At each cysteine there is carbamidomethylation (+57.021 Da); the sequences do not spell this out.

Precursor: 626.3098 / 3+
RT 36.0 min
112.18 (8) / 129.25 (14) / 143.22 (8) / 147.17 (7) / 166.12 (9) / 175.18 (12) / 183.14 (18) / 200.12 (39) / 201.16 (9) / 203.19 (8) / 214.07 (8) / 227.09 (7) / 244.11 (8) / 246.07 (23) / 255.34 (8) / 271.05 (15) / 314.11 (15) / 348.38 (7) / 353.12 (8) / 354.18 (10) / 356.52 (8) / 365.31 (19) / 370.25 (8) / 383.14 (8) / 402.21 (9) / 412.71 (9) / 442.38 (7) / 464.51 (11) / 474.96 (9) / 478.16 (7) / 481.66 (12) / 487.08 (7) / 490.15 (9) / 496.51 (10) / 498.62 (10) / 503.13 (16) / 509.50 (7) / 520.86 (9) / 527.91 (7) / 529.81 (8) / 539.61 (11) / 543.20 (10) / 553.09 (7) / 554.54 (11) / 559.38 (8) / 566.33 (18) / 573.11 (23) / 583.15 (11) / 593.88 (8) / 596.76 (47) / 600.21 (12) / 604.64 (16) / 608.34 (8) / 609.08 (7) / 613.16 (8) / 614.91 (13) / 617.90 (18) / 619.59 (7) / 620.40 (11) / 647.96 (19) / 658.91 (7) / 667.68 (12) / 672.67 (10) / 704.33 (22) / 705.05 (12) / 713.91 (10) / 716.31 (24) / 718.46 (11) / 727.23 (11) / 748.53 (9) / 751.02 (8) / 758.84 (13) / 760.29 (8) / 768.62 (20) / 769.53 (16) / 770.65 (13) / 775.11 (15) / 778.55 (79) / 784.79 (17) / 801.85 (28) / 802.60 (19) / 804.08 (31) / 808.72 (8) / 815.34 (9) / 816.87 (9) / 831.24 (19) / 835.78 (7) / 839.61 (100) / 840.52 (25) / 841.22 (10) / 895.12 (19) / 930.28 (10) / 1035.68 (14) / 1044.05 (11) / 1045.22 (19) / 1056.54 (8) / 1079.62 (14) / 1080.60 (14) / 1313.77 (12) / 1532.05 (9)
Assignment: AQAAQISGDRDAAEQAFK
Confidence: almost certain
Elemental formula: C78H125N25O29
Mass error: +0.0 ppm
Share of listed intensity explained: 30%
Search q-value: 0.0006
Order not fixed by the main ion series: A1-Q2, R10-Q15, A16-F17
Peak assignments:
y16++ 839.61
y17-H2O+++ 596.76
b2 200.12
y15++ 804.08
y13++ 704.33
y14++ 768.62
y12++ 647.96
y3 365.31
b6-NH3 566.33
b2-NH3 or y3++ 183.14
y11++ 604.64
b3 271.05
y9 1035.68
b6 583.15
b8 727.23
b9-H2O++ 412.71
y9-H2O++ 509.50
a5 442.38
y1 147.17

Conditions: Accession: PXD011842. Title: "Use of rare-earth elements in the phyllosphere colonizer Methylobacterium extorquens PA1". The sample under study is from Methylorubrum extorquens PA1. Conditions of this sample: strain: PA1; material: bacterial cells. Digestion of the proteins employed trypsin. Peptides were fragmented with HCD and the spectra were recorded on Orbitrap Fusion. Low-resolution MS/MS; allow 0.5 m/z on fragment masses.